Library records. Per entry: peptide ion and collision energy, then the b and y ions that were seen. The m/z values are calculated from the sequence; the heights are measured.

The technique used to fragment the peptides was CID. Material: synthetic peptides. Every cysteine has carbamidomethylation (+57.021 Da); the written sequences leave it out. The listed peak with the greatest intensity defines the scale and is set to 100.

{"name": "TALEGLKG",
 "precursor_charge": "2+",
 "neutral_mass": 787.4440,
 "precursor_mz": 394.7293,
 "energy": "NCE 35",
 "mz_values": [173.092, 204.134, 286.176, 308.687, 317.218, 344.205, 357.213, 374.240, 415.219, 472.240, 503.282, 585.324, 616.366, 687.404, 713.419],
 "intensity_values": [35, 6, 12, 12, 5, 1, 13, 27, 9, 2, 30, 12, 100, 4, 1],
 "label": ["b_2", "y_2", "b_3", "y_6 2+", "y_3", "y_7 2+", "b_7 2+", "y_4", "b_4", "b_5", "y_5", "b_6", "y_6", "y_7", "b_7"]}

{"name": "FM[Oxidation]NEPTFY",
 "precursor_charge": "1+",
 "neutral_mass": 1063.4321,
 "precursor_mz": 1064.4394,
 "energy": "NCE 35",
 "mz_values": [329.150, 409.154, 527.250, 538.197, 635.249, 656.293, 736.297, 770.336, 883.365],
 "intensity_values": [3, 2, 57, 39, 2, 6, 10, 9, 100],
 "label": ["y_2", "b_3", "y_4", "b_4", "b_5", "y_5", "b_6", "y_6", "b_7"]}

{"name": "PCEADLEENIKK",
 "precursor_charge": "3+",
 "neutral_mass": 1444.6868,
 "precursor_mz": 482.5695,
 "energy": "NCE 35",
 "mz_values": [147.113, 251.671, 258.091, 275.208, 316.192, 380.714, 387.133, 388.292, 437.256, 458.170, 494.769, 502.335, 530.288, 573.197, 594.809, 631.377, 650.298, 674.824, 686.281, 760.420, 815.324, 873.504, 944.367, 1058.410, 1059.568, 1171.494],
 "intensity_values": [6, 5, 12, 7, 11, 6, 10, 10, 80, 12, 3, 22, 8, 100, 19, 51, 3, 67, 24, 23, 14, 2, 4, 4, 3, 6],
 "label": ["y_1", "y_4 2+", "b_2", "y_2", "y_5 2+", "y_6 2+", "b_3", "y_3", "y_7 2+", "b_4", "y_8 2+", "y_4", "y_9 2+", "b_5", "y_10 2+", "y_5", "b_11 2+", "y_11 2+", "b_6", "y_6", "b_7", "y_7", "b_8", "b_9", "y_9", "b_10"]}

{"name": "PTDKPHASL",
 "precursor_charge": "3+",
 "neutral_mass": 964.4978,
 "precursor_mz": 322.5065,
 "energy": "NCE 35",
 "mz_values": [132.102, 199.108, 219.134, 314.135, 338.674, 374.193, 384.206, 417.709, 427.230, 434.730],
 "intensity_values": [15, 4, 5, 3, 5, 12, 3, 100, 11, 15],
 "label": ["y_1", "b_2", "y_2", "b_3", "b_6 2+", "b_7 2+", "y_7 2+", "b_8 2+", "y_4", "y_8 2+"]}

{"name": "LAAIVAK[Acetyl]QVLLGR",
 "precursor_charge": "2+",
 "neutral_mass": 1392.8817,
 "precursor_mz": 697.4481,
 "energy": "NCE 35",
 "mz_values": [232.140, 256.166, 345.224, 355.234, 369.250, 428.274, 458.309, 468.318, 468.797, 513.327, 525.340, 539.355, 557.377, 569.869, 581.882, 605.388, 610.392, 640.906, 685.436, 709.461, 837.519, 855.541, 926.578, 936.588, 1025.647, 1049.672, 1138.731, 1162.756, 1209.768, 1219.777],
 "intensity_values": [44, 6, 69, 6, 9, 2, 50, 13, 3, 4, 2, 8, 18, 6, 4, 11, 4, 6, 27, 10, 11, 19, 39, 48, 34, 90, 4, 100, 1, 12],
 "label": ["y_2", "b_3", "y_3", "b_7 2+", "b_4", "y_7 2+", "y_4", "b_5", "b_9 2+", "y_9 2+", "b_10 2+", "b_6", "y_5", "y_10 2+", "b_11 2+", "y_11 2+", "b_12 2+", "y_12 2+", "y_6", "b_7", "b_8", "y_7", "y_8", "b_9", "y_9", "b_10", "y_10", "b_11", "y_11", "b_12"]}

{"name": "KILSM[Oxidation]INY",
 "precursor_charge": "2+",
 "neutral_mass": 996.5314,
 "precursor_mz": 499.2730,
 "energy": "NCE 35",
 "mz_values": [182.081, 242.186, 295.173, 296.124, 351.715, 355.270, 408.736, 409.208, 442.302, 556.244, 589.338, 643.276, 702.422, 756.360, 816.465, 869.444],
 "intensity_values": [42, 5, 2, 33, 3, 46, 26, 38, 9, 6, 27, 42, 58, 9, 100, 2],
 "label": ["y_1", "b_2", "b_5 2+", "y_2", "b_6 2+", "b_3", "b_7 2+", "y_3", "b_4", "y_4", "b_5", "y_5", "b_6", "y_6", "b_7", "y_7"]}

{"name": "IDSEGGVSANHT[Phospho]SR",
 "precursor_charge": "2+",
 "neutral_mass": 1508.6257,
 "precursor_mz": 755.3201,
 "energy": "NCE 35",
 "mz_values": [262.151, 316.150, 426.672, 443.165, 445.193, 476.206, 502.214, 504.717, 533.227, 534.241, 559.236, 580.224, 597.749, 624.748, 641.265, 658.304, 668.264, 694.267, 698.778, 745.336, 765.304, 816.373, 852.336, 930.416, 951.404, 1008.426, 1065.447, 1067.475, 1194.490, 1248.489, 1281.522, 1335.521],
 "intensity_values": [25, 2, 8, 6, 4, 3, 2, 3, 24, 3, 4, 10, 7, 4, 100, 14, 4, 23, 64, 2, 7, 5, 64, 5, 6, 7, 14, 13, 1, 5, 2, 3],
 "label": ["y_2", "b_3", "y_7 2+", "y_3", "b_4", "y_8 2+", "b_5", "y_9 2+", "y_10 2+", "b_11 2+", "b_6", "y_4", "y_11 2+", "b_12 2+", "y_12 2+", "b_7", "b_13 2+", "y_5", "y_13 2+", "b_8", "y_6", "b_9", "y_7", "b_10", "y_8", "y_9", "y_10", "b_11", "y_11", "b_12", "y_12", "b_13"]}

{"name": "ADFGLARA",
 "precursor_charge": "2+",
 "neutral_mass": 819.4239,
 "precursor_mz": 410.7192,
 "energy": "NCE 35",
 "mz_values": [187.071, 246.156, 317.193, 334.140, 366.195, 375.201, 391.161, 430.277, 487.299, 504.245, 575.282, 634.367, 731.383, 749.394],
 "intensity_values": [13, 7, 100, 14, 26, 3, 8, 18, 44, 23, 5, 37, 3, 1],
 "label": ["b_2", "y_2", "y_3", "b_3", "b_7 2+", "y_7 2+", "b_4", "y_4", "y_5", "b_5", "b_6", "y_6", "b_7", "y_7"]}

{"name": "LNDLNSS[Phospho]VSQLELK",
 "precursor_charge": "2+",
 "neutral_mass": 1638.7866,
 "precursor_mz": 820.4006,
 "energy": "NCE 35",
 "mz_values": [260.197, 343.161, 389.239, 408.745, 456.245, 502.324, 570.288, 592.782, 630.382, 649.324, 657.320, 706.837, 717.414, 923.387, 983.481, 1010.419, 1070.513, 1138.478, 1184.556, 1251.562, 1297.640, 1380.604, 1412.667, 1493.688],
 "intensity_values": [9, 24, 14, 3, 11, 17, 15, 2, 14, 6, 9, 7, 100, 3, 17, 3, 19, 2, 30, 6, 6, 6, 10, 7],
 "label": ["y_2", "b_3", "y_3", "y_7 2+", "b_4", "y_4", "b_5", "y_10 2+", "y_5", "y_11 2+", "b_6", "y_12 2+", "y_6", "b_8", "y_8", "b_9", "y_9", "b_10", "y_10", "b_11", "y_11", "b_12", "y_12", "b_13"]}

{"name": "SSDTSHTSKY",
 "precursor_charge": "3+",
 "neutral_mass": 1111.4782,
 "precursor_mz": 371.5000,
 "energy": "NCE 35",
 "mz_values": [175.071, 182.081, 290.098, 361.677, 412.201, 466.209, 469.714, 498.256, 513.230],
 "intensity_values": [15, 2, 1, 6, 9, 1, 100, 2, 24],
 "label": ["b_2", "y_1", "b_3", "y_6 2+", "y_7 2+", "b_9 2+", "y_8 2+", "y_4", "y_9 2+"]}

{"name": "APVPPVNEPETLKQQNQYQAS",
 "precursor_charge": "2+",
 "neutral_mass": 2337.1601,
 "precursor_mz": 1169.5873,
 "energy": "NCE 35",
 "mz_values": [804.425, 935.987, 966.428, 1017.518, 1030.520, 1036.008, 1081.547, 1085.542, 1094.522, 1117.066, 1131.568, 1244.652, 1308.654, 1372.747, 1500.806, 1534.750, 1628.864, 1663.792, 1742.907, 1777.835, 1973.956],
 "intensity_values": [6, 2, 3, 2, 2, 100, 4, 4, 5, 7, 1, 6, 2, 2, 2, 9, 2, 1, 1, 2, 1],
 "label": ["b_8", "b_17 2+", "y_8", "b_18 2+", "b_10", "y_18 2+", "b_19 2+", "y_19 2+", "y_9", "b_20 2+", "b_11", "b_12", "y_11", "b_13", "b_14", "y_13", "b_15", "y_14", "b_16", "y_15", "y_17"]}

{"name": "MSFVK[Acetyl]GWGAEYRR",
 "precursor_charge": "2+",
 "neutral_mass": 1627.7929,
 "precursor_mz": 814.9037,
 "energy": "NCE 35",
 "mz_values": [331.220, 346.675, 366.148, 376.196, 439.715, 465.217, 468.226, 469.236, 494.283, 497.746, 503.744, 568.266, 582.799, 623.326, 632.333, 635.322, 649.797, 692.344, 694.363, 705.867, 727.848, 749.383, 751.385, 878.423, 935.444, 937.464, 994.485, 1006.482, 1135.524, 1164.591, 1263.659, 1454.688],
 "intensity_values": [3, 8, 34, 27, 3, 26, 11, 7, 100, 38, 8, 13, 25, 21, 44, 38, 12, 26, 15, 52, 8, 50, 63, 12, 32, 18, 62, 20, 31, 23, 4, 92],
 "label": ["y_2", "b_6 2+", "b_3", "y_6 2+", "b_7 2+", "b_4", "b_8 2+", "y_7 2+", "y_3", "y_8 2+", "b_9 2+", "b_10 2+", "y_9 2+", "y_4", "y_10 2+", "b_5", "b_11 2+", "b_6", "y_5", "y_11 2+", "b_12 2+", "y_12 2+", "y_6", "b_7", "b_8", "y_7", "y_8", "b_9", "b_10", "y_9", "y_10", "b_12"]}

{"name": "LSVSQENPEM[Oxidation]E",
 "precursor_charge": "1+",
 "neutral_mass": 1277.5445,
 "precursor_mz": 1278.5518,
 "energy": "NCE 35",
 "mz_values": [424.138, 515.282, 521.191, 635.234, 644.325, 758.368, 764.277, 855.421, 892.335, 979.367, 984.463, 1078.436, 1131.499, 1165.468],
 "intensity_values": [2, 1, 92, 64, 6, 74, 12, 4, 14, 81, 32, 30, 100, 4],
 "label": ["y_3", "b_5", "y_4", "y_5", "b_6", "b_7", "y_6", "b_8", "y_7", "y_8", "b_9", "y_9", "b_10", "y_10"]}